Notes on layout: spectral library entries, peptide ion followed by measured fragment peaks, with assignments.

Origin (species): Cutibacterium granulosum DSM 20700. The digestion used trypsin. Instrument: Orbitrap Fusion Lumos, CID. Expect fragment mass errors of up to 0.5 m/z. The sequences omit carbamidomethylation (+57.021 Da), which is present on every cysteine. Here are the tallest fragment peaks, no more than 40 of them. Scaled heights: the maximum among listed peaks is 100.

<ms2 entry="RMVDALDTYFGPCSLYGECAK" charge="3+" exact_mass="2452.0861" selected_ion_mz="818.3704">
<data>
  <ion moz="378.20" RelativeIntensity="24" label="y3"/>
  <ion moz="507.23" RelativeIntensity="18" label="y4"/>
  <ion moz="524.38" RelativeIntensity="27"/>
  <ion moz="564.23" RelativeIntensity="100" label="y5"/>
  <ion moz="565.09" RelativeIntensity="33" label="y5 M+1"/>
  <ion moz="593.07" RelativeIntensity="65" label="y10²⁺"/>
  <ion moz="621.49" RelativeIntensity="70" label="y11²⁺"/>
  <ion moz="635.46" RelativeIntensity="30" label="b11²⁺"/>
  <ion moz="686.35" RelativeIntensity="24"/>
  <ion moz="694.84" RelativeIntensity="30" label="y12²⁺"/>
  <ion moz="727.42" RelativeIntensity="87" label="y6"/>
  <ion moz="728.36" RelativeIntensity="24" label="y6 M+1"/>
  <ion moz="801.56" RelativeIntensity="22" label="b7"/>
  <ion moz="807.91" RelativeIntensity="20"/>
  <ion moz="840.49" RelativeIntensity="24" label="y7"/>
  <ion moz="855.04" RelativeIntensity="30" label="b15-H2O²⁺"/>
  <ion moz="864.64" RelativeIntensity="28"/>
  <ion moz="884.66" RelativeIntensity="38" label="y15²⁺"/>
  <ion moz="902.53" RelativeIntensity="28" label="b8"/>
  <ion moz="927.54" RelativeIntensity="22" label="y8"/>
  <ion moz="934.20" RelativeIntensity="18"/>
  <ion moz="936.68" RelativeIntensity="18" label="b16-H2O²⁺"/>
  <ion moz="945.68" RelativeIntensity="35" label="b16²⁺"/>
  <ion moz="946.56" RelativeIntensity="17"/>
  <ion moz="999.00" RelativeIntensity="22"/>
  <ion moz="1039.76" RelativeIntensity="17"/>
  <ion moz="1059.73" RelativeIntensity="24"/>
  <ion moz="1060.59" RelativeIntensity="15"/>
  <ion moz="1065.58" RelativeIntensity="62" label="b9"/>
  <ion moz="1066.57" RelativeIntensity="32" label="b9 M+1"/>
  <ion moz="1067.37" RelativeIntensity="16"/>
  <ion moz="1184.60" RelativeIntensity="51" label="y10"/>
  <ion moz="1185.60" RelativeIntensity="36" label="y10 M+1"/>
  <ion moz="1212.72" RelativeIntensity="34" label="b10"/>
  <ion moz="1213.63" RelativeIntensity="36"/>
  <ion moz="1241.68" RelativeIntensity="56" label="y11"/>
  <ion moz="1242.60" RelativeIntensity="36" label="y11 M+1"/>
  <ion moz="1243.58" RelativeIntensity="20"/>
  <ion moz="1269.66" RelativeIntensity="35" label="b11"/>
  <ion moz="1270.74" RelativeIntensity="23" label="b11 M+1"/>
</data>
</ms2>
Probability correct: 0.99